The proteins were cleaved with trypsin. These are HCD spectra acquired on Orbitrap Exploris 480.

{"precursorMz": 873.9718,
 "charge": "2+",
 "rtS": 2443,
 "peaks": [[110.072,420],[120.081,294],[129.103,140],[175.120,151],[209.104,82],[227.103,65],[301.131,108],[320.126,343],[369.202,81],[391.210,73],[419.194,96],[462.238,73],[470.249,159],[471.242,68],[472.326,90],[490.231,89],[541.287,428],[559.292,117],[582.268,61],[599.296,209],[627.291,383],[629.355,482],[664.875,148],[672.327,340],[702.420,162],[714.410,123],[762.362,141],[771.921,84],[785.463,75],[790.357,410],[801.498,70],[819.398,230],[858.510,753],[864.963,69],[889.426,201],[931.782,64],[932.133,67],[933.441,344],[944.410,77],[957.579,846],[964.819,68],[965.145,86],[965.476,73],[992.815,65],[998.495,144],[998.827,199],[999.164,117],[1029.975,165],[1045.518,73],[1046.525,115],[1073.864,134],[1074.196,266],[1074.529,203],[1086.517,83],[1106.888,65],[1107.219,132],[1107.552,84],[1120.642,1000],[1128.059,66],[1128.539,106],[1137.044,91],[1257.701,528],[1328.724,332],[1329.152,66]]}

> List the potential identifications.
GFDVAHYVGVTEAILR
Assignment confidence: 0.99

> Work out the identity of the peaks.
1120.642: y10, 957.579: y9, 858.510: y8, 1257.701: y11, 629.355: y11^2+, 110.072: Imm-H, 790.357: b7, 627.291: b6, 320.126: b3, 120.081: Imm-F, 599.296: a6, 889.426: b8, 702.420: y6, 175.120: y1, 664.875: y12^2+, 762.362: a7, 714.410: y13^2+, 301.131: internal HY, 419.194: b4, 472.326: y4, 490.231: b5, 771.921: y14^2+, 209.104: internal AH, 1045.518: b10, 462.238: a5, 864.963: p-H2O^2+, 471.242: internal VAHY
Probably mixed in: KGEMIILVDDEDRENEGDLTIAAQHVTPEVINFMATHGR, charge 5, m/z 873.64; its peaks: 369.202: y3, 470.249: y4, 541.287: y5, 559.292: b5, 672.327: y6, 785.463: b7, 819.398: y7, 933.441: y8, 1046.525: y9